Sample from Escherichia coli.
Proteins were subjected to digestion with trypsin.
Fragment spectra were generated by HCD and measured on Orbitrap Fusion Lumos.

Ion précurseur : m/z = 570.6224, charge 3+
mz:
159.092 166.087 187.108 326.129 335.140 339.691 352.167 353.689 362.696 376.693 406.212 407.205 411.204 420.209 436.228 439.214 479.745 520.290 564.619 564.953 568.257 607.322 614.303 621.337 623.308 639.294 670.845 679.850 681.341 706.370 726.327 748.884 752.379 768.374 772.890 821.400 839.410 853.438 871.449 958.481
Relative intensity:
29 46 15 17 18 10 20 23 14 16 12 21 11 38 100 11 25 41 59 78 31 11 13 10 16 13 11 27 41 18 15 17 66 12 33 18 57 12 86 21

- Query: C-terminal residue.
  Residue: phenylalanine (F).

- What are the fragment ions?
  166.087 is y1 +F, 352.167 is y2 +W, 871.449 is y7, 436.228 is y7²⁺, 958.481 is y8 +S, 479.745 is y8²⁺, 326.129 is b3 +MGH, 439.214 is b4 +I, 568.257 is b5 +E, 681.341 is b6 +L, 752.379 is b7 +A, 376.693 is b7²⁺, 839.410 is b8 +S, 420.209 is b8²⁺, 623.308 is b12²⁺, 679.850 is b13²⁺ +I, 772.890 is b14²⁺ +W, 853.438 is y7-H2O, 821.400 is b8-H2O, 411.204 is b8-H2O²⁺, 614.303 is b12-H2O²⁺, 670.845 is b13-H2O²⁺, 564.619 is precursor-H2O³⁺, 407.205 is internal-PTAH, 520.290 is internal-PTAHI, 706.370 is internal-PTAHIW, 159.092 is W immonium, 564.953 is precursor-H2O³⁺+i

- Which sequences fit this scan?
  * MGHIELASPTAHIWF, probability 99%

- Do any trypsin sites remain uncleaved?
  None.

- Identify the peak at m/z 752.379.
  The signal at m/z 752.379 is annotated b7: the first 7 residues (MGHIELA), charge 1+.

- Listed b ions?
  b3, b4, b5, b6, b7, b8, b12, b13 and b14.